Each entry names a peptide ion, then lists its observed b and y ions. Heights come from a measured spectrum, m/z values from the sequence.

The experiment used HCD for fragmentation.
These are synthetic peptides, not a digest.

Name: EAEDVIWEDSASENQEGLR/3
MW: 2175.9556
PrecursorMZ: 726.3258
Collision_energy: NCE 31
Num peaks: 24
175.119 68 y1
201.087 30 b2
288.203 10 y2
330.130 5 b3
345.224 36 y3
423.209 7 y7++
445.157 19 b4
466.725 9 y8++
474.267 24 y4
544.225 46 b5
602.326 28 y5
657.309 24 b6
716.369 31 y6
843.388 15 b7
845.411 36 y7
932.443 100 y8
972.431 1 b8
1003.480 34 y9
1024.464 1 y18++
1090.512 30 y10
1174.490 3 b10
1205.539 31 y11
1334.582 9 y12
1520.661 1 y13

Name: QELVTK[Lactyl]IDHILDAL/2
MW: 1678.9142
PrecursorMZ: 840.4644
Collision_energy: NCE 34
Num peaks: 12
132.102 14 y1
203.139 17 y2
258.108 100 b2
371.193 70 b3
470.261 6 b4
681.393 16 y6
796.420 13 y7
909.504 11 y8
1109.620 15 y9
1210.668 30 y10
1309.736 17 y11
1422.820 11 y12

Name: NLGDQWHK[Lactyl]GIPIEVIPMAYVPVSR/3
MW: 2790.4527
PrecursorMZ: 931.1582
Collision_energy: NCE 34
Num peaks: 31
175.119 6 y1
228.134 5 b2
262.151 1 y2
400.183 1 b4
458.272 11 y4
510.271 4 y9++
554.762 1 b9++
557.341 4 y5
611.304 3 b10++
659.831 5 b11++
714.321 1 b6
720.404 8 y6
780.894 4 b13++
791.441 14 y7
830.428 1 b14++
851.379 2 b7
922.482 7 y8
1019.534 100 y9
1051.496 5 b8
1108.517 9 b9
1132.617 7 y19++
1132.618 7 y10
1221.601 36 b10
1231.687 3 y11
1318.654 12 b11
1360.729 3 y12
1431.738 3 b12
1560.781 2 b13
1570.866 2 y14
1659.849 2 b14
1772.933 1 b15

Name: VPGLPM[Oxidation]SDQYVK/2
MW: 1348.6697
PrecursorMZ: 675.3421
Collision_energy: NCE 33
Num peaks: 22
147.113 18 y1
197.128 12 b2
246.181 7 y2
254.150 33 b3
367.234 17 b4
409.245 4 y3
492.229 41 y8++
537.303 10 y4
548.771 5 y9++
611.322 2 b6
625.808 55 y11++
652.330 4 y5
739.362 14 y6
813.381 3 b8
886.398 6 y7
941.440 9 b9
983.450 100 y8
1096.534 3 y9
1104.503 10 b10
1153.556 17 y10
1203.571 2 b11
1250.609 6 y11

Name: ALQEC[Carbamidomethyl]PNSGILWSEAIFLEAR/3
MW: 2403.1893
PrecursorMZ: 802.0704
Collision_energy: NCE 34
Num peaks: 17
175.119 94 y1
185.128 32 b2
246.156 32 y2
313.187 29 b3
375.199 14 y3
442.230 27 b4
488.283 16 y4
635.351 97 y5
748.435 46 y6
819.472 53 y7
948.515 47 y8
957.409 24 b9
1035.547 100 y9
1070.494 50 b10
1183.578 27 b11
1221.626 69 y10
1334.710 32 y11

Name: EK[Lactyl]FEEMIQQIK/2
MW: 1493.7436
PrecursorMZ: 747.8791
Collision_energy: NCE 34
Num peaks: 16
147.113 41 y1
260.197 23 y2
330.166 79 b2
388.255 33 y3
477.234 24 b3
516.314 57 y4
606.277 8 b4
629.398 48 y5
683.358 2 y10++
735.320 5 b5
760.439 49 y6
866.360 5 b6
889.481 58 y7
979.444 2 b7
1018.524 63 y8
1165.592 100 y9

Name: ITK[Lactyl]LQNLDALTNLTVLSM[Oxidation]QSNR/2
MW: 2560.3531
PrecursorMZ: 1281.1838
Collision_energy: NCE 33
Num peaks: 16
175.119 34 y1
289.162 16 y2
415.255 100 b3
504.252 22 y4
528.339 17 b4
651.288 15 y5
738.320 46 y6
770.441 20 b6
851.404 60 y7
883.525 17 b7
950.472 24 y8
1051.520 46 y9
1278.647 21 y11
1379.695 26 y12
1492.779 18 y13
1678.843 13 y15

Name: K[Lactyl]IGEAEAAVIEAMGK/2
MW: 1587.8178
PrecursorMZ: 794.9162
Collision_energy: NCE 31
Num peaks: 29
147.113 41 y1
204.134 29 y2
314.207 70 b2
335.175 21 y3
371.229 25 b3
374.207 3 y7++
386.198 15 b7++
406.212 33 y4
421.716 6 b8++
445.244 7 y9++
500.271 23 b4
527.793 3 b10++
535.254 37 y5
545.284 3 y11++
571.309 8 b5
592.314 9 b11++
648.339 53 y6
747.407 19 y7
771.388 16 b7
818.444 14 y8
842.425 8 b8
889.481 21 y9
1018.524 15 y10
1054.578 1 b10
1089.561 27 y11
1183.620 2 b11
1254.658 3 b12
1275.625 100 y13
1388.709 5 y14

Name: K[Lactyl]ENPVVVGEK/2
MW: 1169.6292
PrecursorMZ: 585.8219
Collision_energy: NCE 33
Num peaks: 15
147.113 49 y1
276.155 4 y2
330.166 45 b2
333.177 43 y3
364.221 4 y7++
432.245 56 y4
444.209 40 b3
531.314 32 y5
541.262 3 b4
630.382 7 y6
640.330 8 b5
727.435 100 y7
739.398 8 b6
841.478 86 y8
970.520 34 y9

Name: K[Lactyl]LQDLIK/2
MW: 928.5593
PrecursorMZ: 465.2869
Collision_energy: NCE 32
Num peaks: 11
147.113 100 y1
260.197 18 y2
314.207 37 b2
373.281 21 y3
442.266 21 b3
488.308 27 y4
557.293 27 b4
616.366 94 y5
670.377 17 b5
729.451 54 y6
783.461 3 b6

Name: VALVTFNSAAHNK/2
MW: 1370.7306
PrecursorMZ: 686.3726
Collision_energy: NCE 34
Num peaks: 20
147.113 15 y1
171.113 72 b2
261.156 17 y2
284.197 78 b3
371.186 14 y7++
383.265 7 b4
398.215 34 y3
444.720 5 y8++
469.252 20 y4
495.244 12 y9++
540.289 7 y5
544.778 7 y10++
627.321 14 y6
636.838 3 y12++
741.364 33 y7
888.432 42 y8
903.493 4 b9
989.480 100 y9
1088.548 39 y10
1201.632 6 y11

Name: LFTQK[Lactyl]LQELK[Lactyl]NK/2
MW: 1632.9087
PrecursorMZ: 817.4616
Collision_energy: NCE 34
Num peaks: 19
147.113 25 y1
261.156 95 y2
261.160 95 b2
362.207 14 b3
461.272 69 y3
490.266 8 b4
574.356 39 y4
687.385 3 y10++
687.387 3 b10++
690.382 15 b5
703.398 43 y5
803.466 4 b6
831.457 65 y6
944.541 100 y7
1060.567 7 b8
1144.657 73 y8
1272.716 14 y9
1373.763 42 y10
1373.767 42 b10

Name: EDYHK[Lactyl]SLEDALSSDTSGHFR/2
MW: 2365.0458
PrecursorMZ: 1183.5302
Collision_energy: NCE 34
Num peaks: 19
175.119 30 y1
322.187 12 y2
545.199 58 b4
603.300 20 y5
704.347 73 y6
745.315 65 b5
832.347 36 b6
906.406 24 y8
945.431 16 b7
979.964 18 y17++
993.438 60 y9
1074.474 16 b8
1106.522 35 y10
1177.560 95 y11
1292.587 56 y12
1421.629 46 y13
1534.713 22 y14
1621.745 100 y15
1821.861 28 y16